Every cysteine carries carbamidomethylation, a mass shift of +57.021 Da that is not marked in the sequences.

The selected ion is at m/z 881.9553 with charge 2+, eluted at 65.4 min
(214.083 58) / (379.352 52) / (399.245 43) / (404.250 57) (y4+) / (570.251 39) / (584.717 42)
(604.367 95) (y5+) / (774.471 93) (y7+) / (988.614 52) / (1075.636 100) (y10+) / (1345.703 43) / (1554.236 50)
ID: SCGPASQSTLGLK(lac)GSLK
Match confidence: low, 40%
Not ruled out: none found

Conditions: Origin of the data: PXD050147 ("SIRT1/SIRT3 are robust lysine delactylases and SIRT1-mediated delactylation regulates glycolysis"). Sample organism: Homo sapiens. Sample details: strain: HepG2; material: cells; health: hepatoblastoma; genotype: SIRT1 knockout; extract: lysine lactylation peptide enrichment (pan anti-Kla). Peptides were produced with trypsin as the protease. Instrument: Q Exactive HF, HCD.